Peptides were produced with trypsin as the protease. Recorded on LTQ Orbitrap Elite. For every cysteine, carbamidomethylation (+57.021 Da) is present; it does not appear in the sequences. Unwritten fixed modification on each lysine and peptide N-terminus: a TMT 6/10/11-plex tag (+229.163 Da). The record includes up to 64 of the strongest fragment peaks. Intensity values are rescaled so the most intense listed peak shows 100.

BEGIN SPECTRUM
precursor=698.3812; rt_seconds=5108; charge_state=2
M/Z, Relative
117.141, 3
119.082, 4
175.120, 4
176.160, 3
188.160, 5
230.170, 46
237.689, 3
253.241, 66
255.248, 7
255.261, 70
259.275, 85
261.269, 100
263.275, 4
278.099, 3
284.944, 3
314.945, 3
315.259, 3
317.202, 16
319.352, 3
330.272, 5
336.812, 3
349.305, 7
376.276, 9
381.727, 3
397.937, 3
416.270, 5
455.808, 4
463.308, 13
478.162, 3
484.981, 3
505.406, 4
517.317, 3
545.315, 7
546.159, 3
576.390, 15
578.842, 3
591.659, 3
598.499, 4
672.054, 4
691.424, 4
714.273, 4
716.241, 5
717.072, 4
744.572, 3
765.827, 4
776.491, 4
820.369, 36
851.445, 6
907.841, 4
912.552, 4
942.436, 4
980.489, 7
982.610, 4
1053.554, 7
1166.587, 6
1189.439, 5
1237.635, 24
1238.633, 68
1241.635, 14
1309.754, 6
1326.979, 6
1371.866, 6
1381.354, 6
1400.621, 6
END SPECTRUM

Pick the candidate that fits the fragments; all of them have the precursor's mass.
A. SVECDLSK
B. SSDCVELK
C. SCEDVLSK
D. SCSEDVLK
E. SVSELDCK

Chosen: A (SVECDLSK).

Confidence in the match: 99%
Ion assignments:
376.276 → y1 +K
463.308 → y2 +S
576.390 → y3 +L
691.424 → y4 +D
851.445 → y5 +C
980.489 → y6 +E
317.202 → b1 +S
416.270 → b2 +V
545.315 → b3 +E
820.369 → b5 +CD
517.317 → a3
230.170 → whole tag